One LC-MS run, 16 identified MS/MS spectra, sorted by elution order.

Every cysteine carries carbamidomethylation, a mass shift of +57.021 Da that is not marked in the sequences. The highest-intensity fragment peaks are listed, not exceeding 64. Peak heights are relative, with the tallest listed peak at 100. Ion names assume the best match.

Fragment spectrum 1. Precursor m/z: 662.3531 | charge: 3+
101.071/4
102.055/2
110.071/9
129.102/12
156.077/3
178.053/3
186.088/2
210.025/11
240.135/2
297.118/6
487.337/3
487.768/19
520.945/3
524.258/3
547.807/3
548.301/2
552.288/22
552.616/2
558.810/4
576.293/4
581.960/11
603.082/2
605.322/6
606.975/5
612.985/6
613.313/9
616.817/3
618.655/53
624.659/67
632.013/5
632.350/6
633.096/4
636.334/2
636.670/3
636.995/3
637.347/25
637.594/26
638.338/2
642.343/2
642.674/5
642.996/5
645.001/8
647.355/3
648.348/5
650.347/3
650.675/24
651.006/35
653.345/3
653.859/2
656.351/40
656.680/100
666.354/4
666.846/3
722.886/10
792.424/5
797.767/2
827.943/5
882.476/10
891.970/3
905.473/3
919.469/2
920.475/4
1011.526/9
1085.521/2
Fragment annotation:
101.071: a1
102.055: E immonium
186.088: b2
297.118: b3-NH3
487.337: y4
487.768: y8^2+
524.258: b5-NH3
552.288: y9^2+
616.817: y10^2+
637.347: b6-NH3
656.351: prec-H2O^3+
656.680: prec-NH3^3+
666.354: y11^2+
722.886: y12^2+
792.424: y13-NH3^2+
827.943: y14-NH3^2+
882.476: b8
891.970: y15-NH3^2+
920.475: y16-NH3^2+
1011.526: b9
Potential peptides:
  QGQARLVEECNGRRAKL | 0.90
Formula: C80H141N31O26S; Neutral mass: 1984.037 Da

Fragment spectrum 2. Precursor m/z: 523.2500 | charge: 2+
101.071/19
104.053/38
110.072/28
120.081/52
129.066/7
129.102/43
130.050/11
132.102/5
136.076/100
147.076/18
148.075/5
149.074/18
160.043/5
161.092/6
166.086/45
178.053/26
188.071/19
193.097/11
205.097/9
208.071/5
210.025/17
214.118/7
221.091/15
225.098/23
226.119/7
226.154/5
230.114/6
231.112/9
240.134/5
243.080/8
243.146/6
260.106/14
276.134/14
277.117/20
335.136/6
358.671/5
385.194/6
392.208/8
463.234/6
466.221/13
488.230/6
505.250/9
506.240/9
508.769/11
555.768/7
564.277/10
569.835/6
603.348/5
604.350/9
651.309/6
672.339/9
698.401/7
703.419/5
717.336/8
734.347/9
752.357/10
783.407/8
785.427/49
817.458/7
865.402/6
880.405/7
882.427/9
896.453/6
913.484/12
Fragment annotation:
101.071: Q immonium
120.081: F immonium
136.076: Y immonium
148.075: y1-H2O
166.086: y1
193.097: a2
221.091: b2
276.134: y2-H2O
277.117: y2-NH3
335.136: b3
463.234: b4
564.277: b5
651.309: b6
734.347: b7-H2O
752.357: b7
865.402: y8-NH3
880.405: b8
882.427: y8
Potential peptides:
  YGNKTSTQF | 0.99
Formula: C46H68N12O16; Neutral mass: 1044.485 Da

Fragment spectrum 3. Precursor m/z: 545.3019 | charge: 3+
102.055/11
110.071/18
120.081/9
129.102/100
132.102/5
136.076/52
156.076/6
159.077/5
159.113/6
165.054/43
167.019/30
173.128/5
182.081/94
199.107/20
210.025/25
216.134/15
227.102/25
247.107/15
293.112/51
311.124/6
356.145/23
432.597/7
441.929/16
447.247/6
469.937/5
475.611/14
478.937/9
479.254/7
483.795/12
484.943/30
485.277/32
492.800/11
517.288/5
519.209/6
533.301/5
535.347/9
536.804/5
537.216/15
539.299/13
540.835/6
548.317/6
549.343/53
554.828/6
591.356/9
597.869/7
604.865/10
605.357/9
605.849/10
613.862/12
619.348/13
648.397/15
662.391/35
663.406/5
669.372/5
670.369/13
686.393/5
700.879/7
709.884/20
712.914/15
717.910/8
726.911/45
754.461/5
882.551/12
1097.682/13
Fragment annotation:
102.055: E immonium
136.076: Y immonium
182.081: y1
199.107: b2-NH3
216.134: b2
227.102: internal-PE
293.112: y2-H2O
311.124: y2
356.145: internal-PEE
483.795: b9-H2O^2+
492.800: b9^2+
519.209: y4-H2O
537.216: y4
539.299: prec-H2O^3+
549.343: b10^2+
597.869: b11^2+
662.391: b12^2+
669.372: b6-NH3
686.393: b6
700.879: y12-H2O^2+
709.884: y12^2+
717.910: b13-H2O^2+
726.911: b13^2+
1097.682: b10
Potential peptides:
  SKKARDGKLLPEEY | 0.99
Formula: C72H120N20O23; Neutral mass: 1632.884 Da

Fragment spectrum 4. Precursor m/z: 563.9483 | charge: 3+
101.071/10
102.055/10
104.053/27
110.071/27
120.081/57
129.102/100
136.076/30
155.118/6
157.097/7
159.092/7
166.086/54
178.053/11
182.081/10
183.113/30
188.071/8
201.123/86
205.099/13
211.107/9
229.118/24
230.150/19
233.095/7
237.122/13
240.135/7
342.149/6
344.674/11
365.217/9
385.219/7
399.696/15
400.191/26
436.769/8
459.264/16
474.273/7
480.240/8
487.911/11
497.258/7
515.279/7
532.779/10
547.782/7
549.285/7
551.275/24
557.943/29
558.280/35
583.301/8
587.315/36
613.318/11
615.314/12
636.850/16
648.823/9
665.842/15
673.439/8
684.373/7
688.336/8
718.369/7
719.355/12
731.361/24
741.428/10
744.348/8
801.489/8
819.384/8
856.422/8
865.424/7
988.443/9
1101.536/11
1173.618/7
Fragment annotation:
101.071: Q immonium
102.055: a1
104.053: M immonium
110.071: H immonium
120.081: F immonium
166.086: y1
183.113: y3^2+
201.123: a2
205.099: internal-MT-CO
211.107: b2-H2O
229.118: b2
230.150: internal-TK
233.095: internal-MT
237.122: y2
342.149: b3-H2O
344.674: y6^2+
365.217: y3
399.696: y7-H2O^2+
400.191: y7-NH3^2+
474.273: internal-MTKL
480.240: y4
487.911: y13^3+
551.275: y5
557.943: prec-H2O^3+
558.280: prec-H2O^3+ 13C
615.314: y11^2+
665.842: y12^2+
684.373: b6-H2O
688.336: y6
731.361: y13^2+
856.422: b8-H2O
988.443: y9
1101.536: y10
Potential peptides:
  EVMTKLGDQHADKAF | 0.99
Formula: C73H116N20O24S; Neutral mass: 1688.823 Da

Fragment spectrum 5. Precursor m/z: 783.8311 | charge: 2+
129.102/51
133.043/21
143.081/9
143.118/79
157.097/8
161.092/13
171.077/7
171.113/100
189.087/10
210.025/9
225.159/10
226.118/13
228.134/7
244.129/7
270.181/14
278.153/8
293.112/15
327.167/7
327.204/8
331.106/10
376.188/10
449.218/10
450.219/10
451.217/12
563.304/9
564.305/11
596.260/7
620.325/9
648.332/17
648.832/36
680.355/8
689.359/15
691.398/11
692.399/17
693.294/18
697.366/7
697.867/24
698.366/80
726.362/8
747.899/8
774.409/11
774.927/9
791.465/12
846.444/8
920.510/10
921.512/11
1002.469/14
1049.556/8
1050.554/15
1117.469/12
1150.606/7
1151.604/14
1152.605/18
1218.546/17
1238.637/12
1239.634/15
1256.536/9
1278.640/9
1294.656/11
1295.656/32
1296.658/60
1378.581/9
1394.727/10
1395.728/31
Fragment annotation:
133.043: C(cam) immonium
161.092: a2
171.077: b2-H2O
189.087: b2
293.112: y2-H2O
331.106: b3-H2O
693.294: b11^2+
726.362: y5
1002.469: y7
1218.546: y9
1256.536: b10
1378.581: y10
Potential peptides:
  STCTDFERMKEY | 0.90
Formula: C65H99N17O24S2; Neutral mass: 1565.648 Da

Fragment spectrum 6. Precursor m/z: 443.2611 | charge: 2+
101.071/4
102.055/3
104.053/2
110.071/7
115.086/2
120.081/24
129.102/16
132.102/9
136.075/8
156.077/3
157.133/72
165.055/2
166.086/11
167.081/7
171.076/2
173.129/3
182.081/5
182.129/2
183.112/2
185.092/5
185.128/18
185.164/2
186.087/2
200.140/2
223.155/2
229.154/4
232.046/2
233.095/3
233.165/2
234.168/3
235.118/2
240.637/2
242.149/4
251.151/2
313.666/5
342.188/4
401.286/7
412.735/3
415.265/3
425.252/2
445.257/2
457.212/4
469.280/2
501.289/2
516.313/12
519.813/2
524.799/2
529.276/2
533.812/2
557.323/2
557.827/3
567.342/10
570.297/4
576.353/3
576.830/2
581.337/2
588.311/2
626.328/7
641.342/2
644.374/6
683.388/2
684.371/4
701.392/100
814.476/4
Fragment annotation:
101.071: Q immonium
132.102: y1
157.133: a2
185.128: b2
186.087: internal-GQ
242.149: b3
401.286: y3
457.212: internal-GQDR
516.313: y4
641.342: b6
644.374: y5
683.388: y6-H2O
684.371: y6-NH3
701.392: y6
814.476: y7
Potential peptides:
  ALGQDRIL | 0.99
Formula: C38H68N12O12; Neutral mass: 884.508 Da

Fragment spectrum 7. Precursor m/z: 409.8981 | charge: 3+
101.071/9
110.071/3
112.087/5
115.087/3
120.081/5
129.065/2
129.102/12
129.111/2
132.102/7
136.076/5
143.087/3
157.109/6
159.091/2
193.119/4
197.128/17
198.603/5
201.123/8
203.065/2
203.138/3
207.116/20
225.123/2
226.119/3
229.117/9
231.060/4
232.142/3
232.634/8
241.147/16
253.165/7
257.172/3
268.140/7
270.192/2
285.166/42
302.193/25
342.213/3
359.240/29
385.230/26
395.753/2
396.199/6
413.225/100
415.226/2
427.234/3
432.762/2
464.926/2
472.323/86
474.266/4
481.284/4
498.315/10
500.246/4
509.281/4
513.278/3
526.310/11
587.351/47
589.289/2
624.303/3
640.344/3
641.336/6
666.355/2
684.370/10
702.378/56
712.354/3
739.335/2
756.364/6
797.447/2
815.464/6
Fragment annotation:
101.071: Q immonium
112.087: R-NH3 immonium
129.111: a1
132.102: y1
143.087: b2^2+
198.603: b3-NH3^2+
201.123: internal-LD-CO
203.065: internal-DD-CO
203.138: y2
207.116: b3^2+
229.117: internal-LD
231.060: internal-DD
257.172: a2
268.140: b2-NH3
270.192: internal-LR
285.166: b2
342.213: y3-NH3
359.240: y3
385.230: a3
396.199: b3-NH3
413.225: b3
472.323: y4
498.315: a4
500.246: internal-DDLR
509.281: b4-NH3
513.278: b8^2+
526.310: b4
587.351: y5
641.336: b5
684.370: y6-H2O
702.378: y6
739.335: b6-NH3
756.364: b6
797.447: y7-H2O
815.464: y7
Potential peptides:
  RQQLDDLRAL | 0.99
Formula: C51H90N18O17; Neutral mass: 1226.672 Da

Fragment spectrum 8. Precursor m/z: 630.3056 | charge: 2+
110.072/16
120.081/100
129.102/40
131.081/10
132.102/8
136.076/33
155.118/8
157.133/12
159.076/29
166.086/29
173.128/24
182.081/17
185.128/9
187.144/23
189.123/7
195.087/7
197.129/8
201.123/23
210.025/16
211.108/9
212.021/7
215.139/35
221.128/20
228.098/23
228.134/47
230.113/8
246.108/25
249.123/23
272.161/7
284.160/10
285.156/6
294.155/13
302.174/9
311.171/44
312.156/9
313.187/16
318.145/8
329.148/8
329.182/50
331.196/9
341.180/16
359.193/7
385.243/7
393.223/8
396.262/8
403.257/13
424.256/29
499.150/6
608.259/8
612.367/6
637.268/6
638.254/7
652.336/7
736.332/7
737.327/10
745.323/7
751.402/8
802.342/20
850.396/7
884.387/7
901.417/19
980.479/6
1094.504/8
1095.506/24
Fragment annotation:
110.072: H immonium
120.081: F immonium
131.081: a2
159.076: b2
166.086: y1
228.098: b3-H2O
246.108: b3
294.155: internal-VGH
331.196: a4
341.180: b4-H2O
359.193: b4
393.223: internal-VGHV
608.259: y6
652.336: b7
745.323: y7
751.402: b8
802.342: y8
884.387: y9-NH3
901.417: y9
980.479: b11
1094.504: b12
Potential peptides:
  TGSIVGHVGDGNF | 0.99
Formula: C54H82N16O19; Neutral mass: 1258.597 Da

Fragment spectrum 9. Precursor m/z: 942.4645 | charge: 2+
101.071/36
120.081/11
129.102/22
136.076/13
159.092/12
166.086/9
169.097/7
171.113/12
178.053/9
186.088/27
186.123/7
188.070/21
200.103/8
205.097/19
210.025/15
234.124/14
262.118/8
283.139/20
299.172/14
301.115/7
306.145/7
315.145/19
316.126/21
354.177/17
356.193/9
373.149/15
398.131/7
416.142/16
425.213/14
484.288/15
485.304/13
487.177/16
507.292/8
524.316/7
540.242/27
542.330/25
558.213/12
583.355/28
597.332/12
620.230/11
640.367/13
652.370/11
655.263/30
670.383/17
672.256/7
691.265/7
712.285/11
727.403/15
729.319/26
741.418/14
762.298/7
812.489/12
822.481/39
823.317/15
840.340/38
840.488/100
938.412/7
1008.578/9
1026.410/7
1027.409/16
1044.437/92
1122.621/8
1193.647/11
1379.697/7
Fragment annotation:
101.071: Q immonium
159.092: W immonium
169.097: internal-PA
171.113: b2
186.088: internal-QG
186.123: internal-GK
200.103: internal-AQ
205.097: y1
283.139: internal-PAN
299.172: b3
301.115: internal-DGQ
315.145: y2-H2O
316.126: y2-NH3
354.177: internal-PANA
356.193: b4
373.149: y3-NH3
416.142: internal-DDGQ
425.213: internal-PANAA
484.288: b5
540.242: internal-PANAAD
583.355: b6
597.332: b13^2+
620.230: y5
640.367: b7
691.265: y6
727.403: b8
762.298: y7
822.481: b9-H2O
840.488: b9
1008.578: b11
1026.410: y10-H2O
1027.409: y10-NH3
1044.437: y10
1122.621: b12
1193.647: b13
Potential peptides:
  VAQGKVGSIPANAADDGQW | 0.99
Formula: C81H126N24O28; Neutral mass: 1882.914 Da

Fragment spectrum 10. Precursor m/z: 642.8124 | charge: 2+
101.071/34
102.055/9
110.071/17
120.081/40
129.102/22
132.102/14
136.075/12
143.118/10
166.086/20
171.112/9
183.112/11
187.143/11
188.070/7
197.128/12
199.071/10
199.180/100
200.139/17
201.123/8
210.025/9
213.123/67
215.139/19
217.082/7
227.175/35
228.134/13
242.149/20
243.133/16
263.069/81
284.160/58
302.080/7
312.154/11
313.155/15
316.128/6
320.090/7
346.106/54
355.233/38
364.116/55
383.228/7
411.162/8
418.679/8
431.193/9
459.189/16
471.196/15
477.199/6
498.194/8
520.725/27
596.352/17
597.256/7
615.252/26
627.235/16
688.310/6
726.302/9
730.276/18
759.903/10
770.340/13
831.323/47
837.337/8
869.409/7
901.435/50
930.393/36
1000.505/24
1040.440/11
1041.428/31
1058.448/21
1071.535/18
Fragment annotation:
101.071: Q immonium
102.055: E immonium
110.071: H immonium
199.180: a2
227.175: b2
316.128: y2-H2O
355.233: b3
411.162: internal-GSHE
471.196: y3
520.725: y9-H2O^2+
615.252: y5
730.276: y6
831.323: y7
930.393: y8
1040.440: y9-H2O
1041.428: y9-NH3
1058.448: y9
Potential peptides:
  IIQVTDGSHEW | 0.99
Formula: C57H85N15O19; Neutral mass: 1283.610 Da

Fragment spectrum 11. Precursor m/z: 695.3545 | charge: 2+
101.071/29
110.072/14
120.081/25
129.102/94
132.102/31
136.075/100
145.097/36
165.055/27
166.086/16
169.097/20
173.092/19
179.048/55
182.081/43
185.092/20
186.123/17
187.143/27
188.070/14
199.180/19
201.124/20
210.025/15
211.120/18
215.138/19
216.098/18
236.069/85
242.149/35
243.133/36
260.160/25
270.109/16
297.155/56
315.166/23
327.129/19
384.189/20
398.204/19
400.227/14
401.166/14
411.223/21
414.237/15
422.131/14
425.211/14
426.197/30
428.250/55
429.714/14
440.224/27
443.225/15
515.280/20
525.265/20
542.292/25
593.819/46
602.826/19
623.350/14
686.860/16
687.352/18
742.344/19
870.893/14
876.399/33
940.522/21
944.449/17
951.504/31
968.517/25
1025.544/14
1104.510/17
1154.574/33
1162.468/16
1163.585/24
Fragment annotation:
101.071: a1
132.102: y1
216.098: b2
242.149: y2-H2O
243.133: y2-NH3
260.160: y2
270.109: b3-NH3
297.155: internal-PAQ
315.166: internal-SAGV
327.129: b4-NH3
384.189: internal-SPAQ
411.223: y4-NH3
425.211: b5-H2O
426.197: b5-NH3
428.250: y4
443.225: b5
515.280: y5
525.265: b6-NH3
542.292: b6
623.350: b7-H2O
944.449: b10-H2O
Potential peptides:
  QSAGVVVSM(+15.99)SPAQL | 0.99
Formula: C58H100N16O21S; Neutral mass: 1388.694 Da

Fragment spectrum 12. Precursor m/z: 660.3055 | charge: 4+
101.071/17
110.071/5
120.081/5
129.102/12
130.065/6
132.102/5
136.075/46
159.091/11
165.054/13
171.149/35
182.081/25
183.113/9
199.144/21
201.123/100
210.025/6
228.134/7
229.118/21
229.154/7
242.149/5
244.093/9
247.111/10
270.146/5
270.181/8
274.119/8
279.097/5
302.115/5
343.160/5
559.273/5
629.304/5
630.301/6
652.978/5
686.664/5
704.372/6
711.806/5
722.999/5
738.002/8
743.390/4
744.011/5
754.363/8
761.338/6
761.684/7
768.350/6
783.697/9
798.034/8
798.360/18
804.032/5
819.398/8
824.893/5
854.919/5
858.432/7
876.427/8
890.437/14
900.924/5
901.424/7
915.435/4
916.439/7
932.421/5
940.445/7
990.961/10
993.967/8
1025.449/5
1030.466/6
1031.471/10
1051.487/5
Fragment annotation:
101.071: Q immonium
136.075: Y immonium
159.091: W immonium
182.081: y1
201.123: a2
229.118: b2
279.097: y2-NH3
722.999: y18^3+
744.011: b19^3+
761.338: y19^3+
804.032: y20^3+
876.427: y15^2+
940.445: y16^2+
990.961: y17^2+
Potential peptides:
  DLQDWTQEDERDKDAAKANLNY | 0.90
Formula: C111H168N32O43; Neutral mass: 2637.193 Da

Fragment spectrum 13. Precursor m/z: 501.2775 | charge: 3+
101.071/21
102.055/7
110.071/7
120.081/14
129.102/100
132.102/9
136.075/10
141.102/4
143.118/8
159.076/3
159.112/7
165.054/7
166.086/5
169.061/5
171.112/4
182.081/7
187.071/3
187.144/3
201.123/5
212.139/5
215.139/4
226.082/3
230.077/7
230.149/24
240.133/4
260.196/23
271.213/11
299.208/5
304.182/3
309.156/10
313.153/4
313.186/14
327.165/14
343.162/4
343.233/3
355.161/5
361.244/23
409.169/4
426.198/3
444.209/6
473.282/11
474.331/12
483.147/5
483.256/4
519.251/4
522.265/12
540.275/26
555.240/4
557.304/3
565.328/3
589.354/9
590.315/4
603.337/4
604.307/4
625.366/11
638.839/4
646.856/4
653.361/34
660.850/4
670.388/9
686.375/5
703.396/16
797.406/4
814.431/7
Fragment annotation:
101.071: Q immonium
102.055: a1
132.102: y1
159.076: a2
169.061: b2-H2O
187.071: b2
260.196: y2
299.208: internal-KGI
343.162: internal-NDL
343.233: y3-H2O
355.161: b4-H2O
361.244: y3
444.209: internal-NDLT
474.331: y4
483.256: b5-H2O
540.275: b6-H2O
565.328: y10^2+
589.354: y5
653.361: b7-H2O
686.375: y6-NH3
703.396: y6
814.431: y7-NH3
Potential peptides:
  EGSVKGIQNDLTKL | 0.99
Formula: C64H112N18O23; Neutral mass: 1500.811 Da

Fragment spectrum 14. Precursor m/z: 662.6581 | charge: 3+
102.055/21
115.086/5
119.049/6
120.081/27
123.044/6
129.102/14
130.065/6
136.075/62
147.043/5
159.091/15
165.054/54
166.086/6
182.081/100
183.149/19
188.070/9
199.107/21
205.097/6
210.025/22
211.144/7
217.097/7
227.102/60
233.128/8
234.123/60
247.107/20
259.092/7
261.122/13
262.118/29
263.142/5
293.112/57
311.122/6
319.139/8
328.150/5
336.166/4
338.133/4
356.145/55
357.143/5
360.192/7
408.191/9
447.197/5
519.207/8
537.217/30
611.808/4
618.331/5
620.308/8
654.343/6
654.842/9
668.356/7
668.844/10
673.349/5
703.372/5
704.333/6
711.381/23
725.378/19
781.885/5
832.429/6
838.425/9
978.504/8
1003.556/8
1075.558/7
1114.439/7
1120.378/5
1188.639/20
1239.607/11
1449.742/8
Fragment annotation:
102.055: E immonium
120.081: F immonium
136.075: Y immonium
182.081: y1
183.149: internal-PI-CO
199.107: internal-PE-CO
205.097: internal-FG
211.144: internal-PI
227.102: internal-PE
233.128: internal-PY-CO
234.123: a2
259.092: internal-EE
261.122: internal-PY
262.118: b2
293.112: y2-H2O
311.122: y2
319.139: b3
338.133: internal-PEE-H2O
356.145: internal-PEE
408.191: internal-PYF
447.197: b4
519.207: y4-H2O
537.217: y4
618.331: internal-PYFPI
620.308: b10^2+
704.333: b6
725.378: b12^2+
832.429: b7
838.425: b14^2+
1239.607: b10
1449.742: b12
Potential peptides:
  NFGQKEKPYFPIPEEY | 0.99
Formula: C95H132N20O27; Neutral mass: 1984.952 Da

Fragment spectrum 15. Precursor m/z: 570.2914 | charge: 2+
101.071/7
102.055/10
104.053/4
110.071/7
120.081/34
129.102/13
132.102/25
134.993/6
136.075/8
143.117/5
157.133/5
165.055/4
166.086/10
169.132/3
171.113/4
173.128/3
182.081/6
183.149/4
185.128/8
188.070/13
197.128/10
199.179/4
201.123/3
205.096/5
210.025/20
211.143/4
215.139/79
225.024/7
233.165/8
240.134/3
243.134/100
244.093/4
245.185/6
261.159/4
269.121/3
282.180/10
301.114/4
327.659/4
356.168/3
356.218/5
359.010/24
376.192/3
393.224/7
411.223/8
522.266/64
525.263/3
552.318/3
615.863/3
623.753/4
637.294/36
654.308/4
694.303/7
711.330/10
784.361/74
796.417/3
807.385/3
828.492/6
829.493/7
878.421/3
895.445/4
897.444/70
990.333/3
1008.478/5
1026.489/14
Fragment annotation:
102.055: E immonium
120.081: F immonium
166.086: y1
215.139: a2
233.165: internal-IF-CO
243.134: b2
261.159: internal-IF
356.218: b3
393.224: y3
522.266: y4
637.294: y5
784.361: y6
897.444: y7
1008.478: y8-H2O
1026.489: y8
Potential peptides:
  LEIFDERAF | 0.99
Formula: C53H78N12O16; Neutral mass: 1138.568 Da

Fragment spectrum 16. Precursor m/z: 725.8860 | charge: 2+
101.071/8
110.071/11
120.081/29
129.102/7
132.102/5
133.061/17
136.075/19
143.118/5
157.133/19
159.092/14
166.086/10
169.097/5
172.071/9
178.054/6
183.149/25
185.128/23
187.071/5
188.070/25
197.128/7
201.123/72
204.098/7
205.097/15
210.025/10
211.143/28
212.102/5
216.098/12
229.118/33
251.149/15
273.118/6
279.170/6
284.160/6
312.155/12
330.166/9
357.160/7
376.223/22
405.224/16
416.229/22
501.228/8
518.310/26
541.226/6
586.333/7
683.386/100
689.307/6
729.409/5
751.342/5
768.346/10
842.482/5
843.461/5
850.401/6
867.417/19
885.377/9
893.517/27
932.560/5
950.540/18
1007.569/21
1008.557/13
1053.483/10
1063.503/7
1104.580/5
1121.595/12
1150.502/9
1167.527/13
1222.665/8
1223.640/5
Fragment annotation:
110.071: H immonium
120.081: F immonium
166.086: y1
172.071: internal-NG
183.149: internal-PL-CO
201.123: a2
211.143: internal-PL
212.102: internal-GGP
216.098: internal-TN
229.118: b2
251.149: internal-LH
273.118: internal-TNG
279.170: y2
312.155: b3-H2O
330.166: b3
405.224: internal-PGLH
416.229: y3
501.228: b5
518.310: internal-PGLHL
541.226: b6-NH3
586.333: y5
683.386: y6
893.517: y8
950.540: y9
1007.569: y10
1104.580: y11-NH3
1222.665: y12
Potential peptides:
  DLTNGGPLPGLHLF | 0.99
Formula: C67H103N17O19; Neutral mass: 1449.757 Da

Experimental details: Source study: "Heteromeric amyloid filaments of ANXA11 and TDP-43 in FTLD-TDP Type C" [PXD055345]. The specimen is from Homo sapiens. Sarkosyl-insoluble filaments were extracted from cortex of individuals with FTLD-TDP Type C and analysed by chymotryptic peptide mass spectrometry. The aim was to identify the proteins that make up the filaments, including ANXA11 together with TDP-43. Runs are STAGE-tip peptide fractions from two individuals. Sample conditions: material: prefrontal cortex, sarkosyl-insoluble filament extract; clinical group: FTLD-TDP type C; extract: sarkosyl-insoluble, chymotrypsin digest; fraction: 2. Digestion protease: chymotrypsin. Spectra from Q Exactive Plus, fragmentation method HCD.